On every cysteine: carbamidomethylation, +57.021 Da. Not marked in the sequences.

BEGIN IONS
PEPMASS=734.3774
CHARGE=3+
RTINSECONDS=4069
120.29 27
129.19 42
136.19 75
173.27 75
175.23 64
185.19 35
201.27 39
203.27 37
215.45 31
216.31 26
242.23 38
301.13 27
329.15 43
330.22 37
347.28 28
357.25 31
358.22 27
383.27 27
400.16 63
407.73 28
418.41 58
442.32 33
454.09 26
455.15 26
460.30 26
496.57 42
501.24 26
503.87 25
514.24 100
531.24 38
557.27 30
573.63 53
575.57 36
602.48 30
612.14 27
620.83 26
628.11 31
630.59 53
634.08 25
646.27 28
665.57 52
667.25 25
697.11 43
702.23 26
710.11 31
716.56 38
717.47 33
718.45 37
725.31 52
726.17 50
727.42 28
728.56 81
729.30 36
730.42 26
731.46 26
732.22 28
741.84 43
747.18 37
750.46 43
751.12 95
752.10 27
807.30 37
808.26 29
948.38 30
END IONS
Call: DSGSALGLGIALHTPCYAQIR isolated at M+1
Confidence: 90%
Modifications: only the fixed ones
Elemental formula: C95H154N28O30S
Bonds covered: 7 of 20
Taxon: Mus musculus
Observed mass: 2200.110 Da (M+1 peak)
Assigned peaks: immonium Y at 136.19, y1 or a2 at 175.23, b2 at 203.27, b4 at 347.28, b5 at 418.41, b6 at 531.24, y11^2 at 665.57, y13^2 at 750.46, y14^2 at 807.30

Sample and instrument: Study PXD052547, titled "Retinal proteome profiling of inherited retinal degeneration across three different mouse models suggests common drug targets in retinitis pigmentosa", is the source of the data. Sample species: Mus musculus. Experimental condition: material: retina; genotype: RhoP23H/WT heterozygous; health: retinitis pigmentosa model (autosomal dominant). Digestion of the proteins employed trypsin. Run on Orbitrap Fusion Lumos, fragmented with HCD. The fragment scans are low resolution (about ±0.5 m/z).